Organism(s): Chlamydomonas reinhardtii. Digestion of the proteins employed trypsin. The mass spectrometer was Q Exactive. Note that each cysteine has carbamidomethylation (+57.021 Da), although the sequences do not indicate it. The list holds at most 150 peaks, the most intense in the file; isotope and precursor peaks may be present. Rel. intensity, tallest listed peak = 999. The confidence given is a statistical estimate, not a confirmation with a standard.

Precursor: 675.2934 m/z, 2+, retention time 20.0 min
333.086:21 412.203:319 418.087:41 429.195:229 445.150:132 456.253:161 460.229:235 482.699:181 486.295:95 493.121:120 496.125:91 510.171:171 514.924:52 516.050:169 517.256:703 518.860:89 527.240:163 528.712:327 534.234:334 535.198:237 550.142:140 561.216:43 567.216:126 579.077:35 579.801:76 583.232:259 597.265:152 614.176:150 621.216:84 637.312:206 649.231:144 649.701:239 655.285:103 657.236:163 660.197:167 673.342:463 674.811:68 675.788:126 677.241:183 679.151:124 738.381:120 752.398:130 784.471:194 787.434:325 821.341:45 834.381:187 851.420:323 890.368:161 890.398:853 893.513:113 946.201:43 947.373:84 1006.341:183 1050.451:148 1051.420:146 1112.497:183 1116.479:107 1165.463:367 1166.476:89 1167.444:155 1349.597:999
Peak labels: int. DCG = 333.09, y4 = 460.23, int. DCGC = 493.12, y5 = 517.26, y11++ = 583.23, y7 = 673.34, b6 = 677.24, y9 = 890.40, b10 = 947.37, y11 = 1165.46, y11 13C = 1166.48
Assignment: ALDCGCGVGGPMR (99%)
Mods: only the fixed ones
Chemical formula: C52H88N18O18S3
Theoretical neutral mass: 1348.5686 Da
Species: Chlamydomonas reinhardtii
Neutral mass: 1348.572 Da
Residues whose order the peaks leave open: A1-L2, D3-C4, G5-C6, G7-V8, P11-R13